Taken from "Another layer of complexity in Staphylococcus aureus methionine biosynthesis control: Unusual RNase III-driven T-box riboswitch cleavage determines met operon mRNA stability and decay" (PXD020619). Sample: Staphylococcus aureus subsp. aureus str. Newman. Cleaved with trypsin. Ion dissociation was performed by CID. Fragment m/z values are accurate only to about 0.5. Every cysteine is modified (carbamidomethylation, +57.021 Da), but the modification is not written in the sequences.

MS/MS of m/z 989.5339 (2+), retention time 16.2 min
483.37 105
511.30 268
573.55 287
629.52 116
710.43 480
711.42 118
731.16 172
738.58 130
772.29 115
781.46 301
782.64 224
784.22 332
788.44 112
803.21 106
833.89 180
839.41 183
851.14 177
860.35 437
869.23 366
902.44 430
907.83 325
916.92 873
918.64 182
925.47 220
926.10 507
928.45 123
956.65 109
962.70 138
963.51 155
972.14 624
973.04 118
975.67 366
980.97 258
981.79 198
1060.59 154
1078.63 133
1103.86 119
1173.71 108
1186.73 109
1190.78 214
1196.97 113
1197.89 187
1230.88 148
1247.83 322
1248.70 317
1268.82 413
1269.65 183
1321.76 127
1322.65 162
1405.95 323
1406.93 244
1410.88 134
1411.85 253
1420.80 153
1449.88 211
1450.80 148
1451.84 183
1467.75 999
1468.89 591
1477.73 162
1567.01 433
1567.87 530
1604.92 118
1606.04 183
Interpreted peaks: 573.55 = y5 | 710.43 = y6 +H | 781.46 = y7 +A | 918.64 = y8 +H | 975.67 = y9 +G | 1103.86 = y10 +Q | 1190.78 = y11 +S | 1247.83 = y12 +G | 1410.88 = y13 +Y | 1467.75 = y14 +G | 1567.01 = y15 +V | 784.22 = y15 2+ | 833.89 = y16 2+ +V | 869.23 = y17 2+ +A | 511.30 = b5 | 788.44 = b8 +GYG | 1060.59 = b11 +SQG | 1197.89 = b12 +H | 1268.82 = b13 +A | 1405.95 = b14 +H | 1604.92 = b16 +AQ | 803.21 = b16 2+ | 1173.71 = y11-NH3 | 1449.88 = y14-H2O | 483.37 = a5 | 860.35 = b17 2+ or y17-H2O 2+ | 916.92 = b18 2+ or y18-H2O 2+ | 980.97 = prec-H2O 2+ | 711.42 = y6 iso1 | 1248.70 = y12 iso1 | 1269.65 = b13 iso1 | 1406.93 = b14 iso1 | 1450.80 = y14-H2O iso1 | 1468.89 = y14 iso1
Candidates, best first:
- KIAVVGYGSQGHAHAQNLK [0.99]
PTMs: none; Monoisotopic mass: 1977.0544 Da; Mass error: -0.6 ppm; Share of listed intensity explained: 61%; Cleavages seen: 14 of 18; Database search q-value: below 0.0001; Species: Staphylococcus aureus; Order not fixed by the main ion series: K1-I2, A15-Q16, N17-K19